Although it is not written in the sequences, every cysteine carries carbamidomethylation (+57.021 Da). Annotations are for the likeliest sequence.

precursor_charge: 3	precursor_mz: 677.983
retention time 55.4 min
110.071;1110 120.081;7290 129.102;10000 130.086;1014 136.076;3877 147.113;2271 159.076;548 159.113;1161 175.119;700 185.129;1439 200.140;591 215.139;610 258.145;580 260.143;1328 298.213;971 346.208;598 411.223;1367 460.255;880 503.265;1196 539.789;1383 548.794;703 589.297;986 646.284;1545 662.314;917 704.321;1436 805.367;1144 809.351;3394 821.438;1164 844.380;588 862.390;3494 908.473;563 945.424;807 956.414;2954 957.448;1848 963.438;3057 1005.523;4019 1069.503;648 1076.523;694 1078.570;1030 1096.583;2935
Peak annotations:
120.081 immonium F
129.102 y1-H2O+
130.086 y1-NH3+
136.076 immonium Y
147.113 y1+
159.076 TG internal
215.139 LT internal
258.145 y2-NH3+
260.143 b2+
346.208 y3+
460.255 y4+
589.297 y5+
646.284 b6+
704.321 y6+
805.367 y7+
809.351 b7+
844.380 y8-H2O+
862.390 y8+
945.424 y9-H2O+
956.414 b8+
963.438 y9+
1069.503 b9+
1076.523 y10+
Candidate sequences:
1) MKGDDVYFLTGTDENAQK | confident, 99%
Formula: C87H134N22O32S
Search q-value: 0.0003
From protein: Methionine--tRNA ligase (metG, A0A857DEP2)
Protein positions: 36-53

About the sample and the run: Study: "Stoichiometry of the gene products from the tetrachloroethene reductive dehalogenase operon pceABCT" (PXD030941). The biological source of the sample is Dehalobacter restrictus. Digestion: trypsin. Peptides were fragmented with HCD and the spectra were recorded on Orbitrap Exploris 480.